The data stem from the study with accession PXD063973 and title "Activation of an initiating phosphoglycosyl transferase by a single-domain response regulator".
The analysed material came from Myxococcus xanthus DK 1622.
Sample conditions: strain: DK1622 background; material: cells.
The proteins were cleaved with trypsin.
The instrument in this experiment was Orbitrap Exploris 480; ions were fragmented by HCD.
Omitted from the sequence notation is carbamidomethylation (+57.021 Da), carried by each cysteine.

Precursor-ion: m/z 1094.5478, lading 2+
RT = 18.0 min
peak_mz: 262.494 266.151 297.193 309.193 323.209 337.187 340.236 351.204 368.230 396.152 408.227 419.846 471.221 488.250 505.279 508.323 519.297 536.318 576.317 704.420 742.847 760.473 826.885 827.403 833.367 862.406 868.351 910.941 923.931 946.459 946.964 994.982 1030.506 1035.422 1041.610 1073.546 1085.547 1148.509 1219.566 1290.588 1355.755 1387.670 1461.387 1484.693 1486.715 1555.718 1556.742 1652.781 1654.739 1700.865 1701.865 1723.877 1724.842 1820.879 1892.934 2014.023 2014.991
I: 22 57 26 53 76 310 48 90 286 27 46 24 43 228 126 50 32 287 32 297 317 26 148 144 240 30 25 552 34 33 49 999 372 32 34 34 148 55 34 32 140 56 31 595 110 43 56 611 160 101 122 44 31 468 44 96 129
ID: KAPAPAPAPPAALSDESEPTDR (high, 99%)
Modifications: none | Precursor error: +0.1 ppm | Share of listed intensity explained: 84% | Cleavages seen: 14 of 21 | Residues whose order the peaks leave open: S14-D15, E16-E18, P19-R22
Peak identities:
| m/z | ion |
|---|---|
| 488.250 | y4+ |
| 833.367 | y7+ |
| 1035.422 | y9+ |
| 1148.509 | y10+ |
| 1219.566 | y11+ |
| 1290.588 | y12+ |
| 1484.693 | y14+ |
| 742.847 | y14++ |
| 1555.718 | y15+ |
| 1652.781 | y16+ |
| 826.885 | y16++ |
| 862.406 | y17++ |
| 1820.879 | y18+ |
| 910.941 | y18++ |
| 946.459 | y19++ |
| 994.982 | y20++ |
| 1030.506 | y21++ |
| 297.193 | b3+ |
| 368.230 | b4+ |
| 536.318 | b6+ |
| 704.420 | b8+ |
| 1355.755 | b15+ |
| 1700.865 | b18+ |
| 471.221 | y4-NH3+ |
| 351.204 | b4-NH3+ |
| 519.297 | b6-NH3+ |
| 340.236 | a4+ |
| 508.323 | a6+ |
| 1085.547 | p-H2O++ |
| 266.151 | internal-PAP |
| 337.187 | internal-APAP |
| 505.279 | internal-PAPAPA |
| 946.964 | y19++ isotope |
| 1701.865 | b18+ isotope |